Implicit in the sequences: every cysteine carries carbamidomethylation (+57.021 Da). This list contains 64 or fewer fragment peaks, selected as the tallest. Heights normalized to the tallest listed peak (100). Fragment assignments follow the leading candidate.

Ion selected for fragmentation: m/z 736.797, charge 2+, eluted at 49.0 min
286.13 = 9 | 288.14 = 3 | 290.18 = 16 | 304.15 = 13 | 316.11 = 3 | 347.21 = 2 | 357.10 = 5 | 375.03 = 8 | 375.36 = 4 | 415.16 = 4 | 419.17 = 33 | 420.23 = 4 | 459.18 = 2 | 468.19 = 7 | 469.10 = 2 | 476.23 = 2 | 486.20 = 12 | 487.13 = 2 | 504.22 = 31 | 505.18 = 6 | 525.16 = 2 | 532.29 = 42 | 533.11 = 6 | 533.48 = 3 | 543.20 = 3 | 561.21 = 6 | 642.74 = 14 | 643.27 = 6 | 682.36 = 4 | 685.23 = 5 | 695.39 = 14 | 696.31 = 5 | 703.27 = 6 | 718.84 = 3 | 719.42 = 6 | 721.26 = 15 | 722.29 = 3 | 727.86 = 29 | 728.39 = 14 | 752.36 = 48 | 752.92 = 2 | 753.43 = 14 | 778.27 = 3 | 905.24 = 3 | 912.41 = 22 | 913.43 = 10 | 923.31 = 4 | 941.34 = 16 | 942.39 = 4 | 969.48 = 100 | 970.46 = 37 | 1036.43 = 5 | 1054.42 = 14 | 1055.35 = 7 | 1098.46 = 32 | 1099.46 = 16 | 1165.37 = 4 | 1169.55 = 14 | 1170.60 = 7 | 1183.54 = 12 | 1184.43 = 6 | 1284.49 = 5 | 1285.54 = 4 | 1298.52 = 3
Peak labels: y2+ +DR at 290.18 | y3+ +E at 419.17 | y4+ +L at 532.29 | y5+ +Y at 695.39 | y6+ +G at 752.36 | y7+ +C at 912.41 | y8+ +G at 969.48 | y9+ +E at 1098.46 | y10+ +A at 1169.55 | y11+ +D at 1284.49 | y11++ at 642.74 | b3+ +STD at 304.15 | b4+ +A at 375.03 | b5+ +E at 504.22 | b6+ +G at 561.21 | b7+ +C at 721.26 | b8+ +G at 778.27 | b9+ +Y at 941.34 | b10+ +L at 1054.42 | b11+ +E at 1183.54 | b12+ +D at 1298.52 | b3-H2O+ at 286.13 | b4-H2O+ at 357.10 | b5-H2O+ at 486.20 | b6-H2O+ at 543.20 | b7-H2O+ at 703.27 | b9-H2O+ at 923.31 | b10-H2O+ at 1036.43 | b11-H2O+ at 1165.37 | a4+ at 347.21 | a5+ at 476.23 | p-H2O++ at 727.86 | y3+ M+1 at 420.23 | b5-H2O+ M+1 at 487.13 | b5+ M+1 at 505.18 | y4+ M+1 at 533.11 | y5+ M+1 at 696.31 | b7+ M+1 at 722.29 | y7+ M+1 at 913.43 | b9+ M+1 at 942.39 | y8+ M+1 at 970.46 | b10+ M+1 at 1055.35 | y9+ M+1 at 1099.46 | y10+ M+1 at 1170.60 | b11+ M+1 at 1184.43 | y11+ M+1 at 1285.54
ID: STDAEGCGYLEDR [0.99]
Modifications: only the fixed ones; Chemical formula: C58H89N17O26S; Matched intensity: 88%; Bond coverage: 11 of 12; Protein match: Glutamine synthetase (AB1Y20_018970, A0AB34JR10); Position in protein: 349-361; Residues whose order the peaks leave open: S1-T2

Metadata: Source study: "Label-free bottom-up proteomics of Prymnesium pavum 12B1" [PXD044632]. Species sampled: Prymnesium parvum. Conditions of this sample: strain: 12B1; material: lyophilized cell pellet; extract: tryptic peptides (urea/SDS lysate). Proteolytic enzyme: trypsin. MS2 spectra: CID, acquired on Orbitrap Fusion. The fragment scans are low resolution (about ±0.5 m/z).